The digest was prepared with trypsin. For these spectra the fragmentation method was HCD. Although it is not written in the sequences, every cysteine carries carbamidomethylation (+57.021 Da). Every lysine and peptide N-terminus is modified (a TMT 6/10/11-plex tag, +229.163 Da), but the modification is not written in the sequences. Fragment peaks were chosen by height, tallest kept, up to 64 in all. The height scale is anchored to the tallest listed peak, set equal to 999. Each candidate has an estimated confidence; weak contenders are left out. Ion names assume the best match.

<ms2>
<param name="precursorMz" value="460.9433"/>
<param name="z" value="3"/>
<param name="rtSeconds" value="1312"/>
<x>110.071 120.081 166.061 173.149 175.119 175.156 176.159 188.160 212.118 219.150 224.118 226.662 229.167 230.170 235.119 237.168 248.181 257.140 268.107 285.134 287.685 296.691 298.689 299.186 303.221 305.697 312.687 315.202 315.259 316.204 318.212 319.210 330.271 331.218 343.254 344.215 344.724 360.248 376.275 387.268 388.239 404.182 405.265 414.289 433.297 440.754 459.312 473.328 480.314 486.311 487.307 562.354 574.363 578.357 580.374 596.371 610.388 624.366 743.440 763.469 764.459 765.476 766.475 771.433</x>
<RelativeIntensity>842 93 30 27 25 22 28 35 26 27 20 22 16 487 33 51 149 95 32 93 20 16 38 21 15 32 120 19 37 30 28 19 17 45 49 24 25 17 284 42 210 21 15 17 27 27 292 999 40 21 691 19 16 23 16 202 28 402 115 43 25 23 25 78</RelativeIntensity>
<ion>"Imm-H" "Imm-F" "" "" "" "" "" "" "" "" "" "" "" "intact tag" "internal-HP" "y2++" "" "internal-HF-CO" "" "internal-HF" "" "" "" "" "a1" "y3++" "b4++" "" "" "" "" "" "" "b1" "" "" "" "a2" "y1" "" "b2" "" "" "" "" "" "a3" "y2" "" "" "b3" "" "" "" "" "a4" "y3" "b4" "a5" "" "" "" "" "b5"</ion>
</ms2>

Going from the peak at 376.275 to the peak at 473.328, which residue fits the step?
Taking the difference yields 97.053, in agreement with proline (P), residue mass 97.053.

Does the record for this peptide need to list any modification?
Negative.

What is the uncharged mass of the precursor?
1379.808 Da, i.e. (m/z − 1.00728) × 3.

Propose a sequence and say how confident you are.
TGVHFHPK
Confidence: secure
Other candidates: none found

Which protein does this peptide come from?
Nipped-B-like protein (NIPBL, Q6KC79, Homo sapiens), residues 2584 to 2591 (not unique: other genes encoding it, 1).

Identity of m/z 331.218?
Peak at m/z 331.218, assigned b1: the first residue (T), charge 1+.

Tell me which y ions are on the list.
y1, y2 and y3.

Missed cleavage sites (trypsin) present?
No missed cleavages.